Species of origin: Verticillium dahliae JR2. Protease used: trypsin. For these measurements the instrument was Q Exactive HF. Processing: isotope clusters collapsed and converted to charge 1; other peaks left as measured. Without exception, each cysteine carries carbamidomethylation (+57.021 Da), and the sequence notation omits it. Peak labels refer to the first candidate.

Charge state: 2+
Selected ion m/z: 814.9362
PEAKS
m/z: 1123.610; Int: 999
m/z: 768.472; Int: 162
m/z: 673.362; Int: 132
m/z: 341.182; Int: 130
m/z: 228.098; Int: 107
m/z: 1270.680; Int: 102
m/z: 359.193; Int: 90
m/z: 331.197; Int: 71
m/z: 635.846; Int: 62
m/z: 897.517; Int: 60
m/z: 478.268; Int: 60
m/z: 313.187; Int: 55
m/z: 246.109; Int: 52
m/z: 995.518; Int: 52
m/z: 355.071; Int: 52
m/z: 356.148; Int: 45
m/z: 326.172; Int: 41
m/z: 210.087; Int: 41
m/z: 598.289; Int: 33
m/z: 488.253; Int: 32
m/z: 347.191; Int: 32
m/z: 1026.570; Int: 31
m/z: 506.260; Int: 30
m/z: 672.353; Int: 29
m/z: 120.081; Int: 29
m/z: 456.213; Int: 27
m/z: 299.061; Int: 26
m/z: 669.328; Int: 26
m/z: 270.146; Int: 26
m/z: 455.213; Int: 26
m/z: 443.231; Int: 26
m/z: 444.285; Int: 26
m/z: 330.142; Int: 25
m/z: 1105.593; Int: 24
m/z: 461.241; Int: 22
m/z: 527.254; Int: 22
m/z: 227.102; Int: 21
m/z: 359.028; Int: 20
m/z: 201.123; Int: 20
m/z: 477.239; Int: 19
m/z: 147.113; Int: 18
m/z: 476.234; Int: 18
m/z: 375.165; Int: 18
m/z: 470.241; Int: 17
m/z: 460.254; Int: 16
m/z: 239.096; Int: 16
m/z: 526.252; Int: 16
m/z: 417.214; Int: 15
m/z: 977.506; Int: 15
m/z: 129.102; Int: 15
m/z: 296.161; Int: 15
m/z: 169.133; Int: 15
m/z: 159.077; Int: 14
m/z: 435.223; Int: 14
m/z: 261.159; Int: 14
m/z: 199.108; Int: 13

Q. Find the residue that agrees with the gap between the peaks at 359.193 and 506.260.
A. Observed 147.067, residue mass 147.068, matched to phenylalanine (F).

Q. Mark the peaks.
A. 1123.610 = y10; 768.472 = y7; 341.182 = b4-H2O; 228.098 = b3-H2O; 1270.680 = y11; 359.193 = b4; 331.197 = a4; 635.846 = y11^2; 897.517 = y8; 478.268 = a5; 246.109 = b3; 356.148 = int. PEE; 488.253 = b5-H2O; 506.260 = b5; 120.081 = immonium F; 444.285 = y4; 1105.593 = y10-H2O; 227.102 = int. PE; 201.123 = int. SL; 147.113 = y1; 129.102 = y1-H2O; 159.077 = b2; 435.223 = int. SSLF; 261.159 = int. LF; 199.108 = int. PT

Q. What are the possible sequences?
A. ASSLFPEEPARPTVK
Match confidence: 0.99

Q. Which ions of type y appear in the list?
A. y1, y4, y7, y8, y10 and y11.

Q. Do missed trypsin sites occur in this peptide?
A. No, none.

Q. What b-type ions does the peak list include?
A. b2, b3, b4 and b5.

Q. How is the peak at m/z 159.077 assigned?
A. m/z 159.077 is assigned as b2, that is, the first 2 residues (AS), charge 1+.